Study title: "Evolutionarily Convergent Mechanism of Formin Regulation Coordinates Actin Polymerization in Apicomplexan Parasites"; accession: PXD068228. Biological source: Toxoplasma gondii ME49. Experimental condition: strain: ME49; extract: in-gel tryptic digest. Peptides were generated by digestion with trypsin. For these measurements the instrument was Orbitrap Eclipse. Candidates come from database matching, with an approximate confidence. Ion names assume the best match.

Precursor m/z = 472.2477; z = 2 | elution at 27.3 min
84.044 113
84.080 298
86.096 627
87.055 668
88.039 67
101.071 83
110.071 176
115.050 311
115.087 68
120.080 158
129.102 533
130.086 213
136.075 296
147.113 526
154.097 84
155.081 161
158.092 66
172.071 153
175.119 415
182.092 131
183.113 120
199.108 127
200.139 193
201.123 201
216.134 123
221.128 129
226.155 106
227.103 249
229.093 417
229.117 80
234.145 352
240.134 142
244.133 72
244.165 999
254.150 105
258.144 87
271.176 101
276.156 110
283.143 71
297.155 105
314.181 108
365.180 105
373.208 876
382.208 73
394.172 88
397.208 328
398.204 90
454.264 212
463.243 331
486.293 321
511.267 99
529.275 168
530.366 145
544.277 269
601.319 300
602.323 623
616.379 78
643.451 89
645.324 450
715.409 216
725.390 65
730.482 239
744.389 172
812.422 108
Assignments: 84.04: Q-NH3 immonium | 84.08: K-NH3 immonium | 101.07: a(1) | 120.08: F immonium | 129.10: y(1)-H2O | 130.09: y(1)-NH3 | 136.08: Y immonium | 147.11: y(1) | 182.09: b(2)-H2O | 216.13: y(2)-H2O | 234.15: y(2) | 271.18: a(3) | 382.21: b(4)-H2O | 397.21: y(3) | 463.24: parent-H2O 2+ | 529.28: b(5)-H2O | 544.28: y(4) | 645.32: y(5) | 744.39: y(6)
Peptide: QAVTFYSK
P(correct): 0.99
Modified residues: none
Formula: C44H66N10O13
Error: -0.2 ppm
Matched intensity: 32%
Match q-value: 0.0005
Looks chimeric with: GGNIDLPEK (2+, m/z 471.75): 115.05: b(2) | 229.09: b(3) | 276.16: y(2) | 373.21: y(3) | 486.29: y(4) | 601.32: y(5)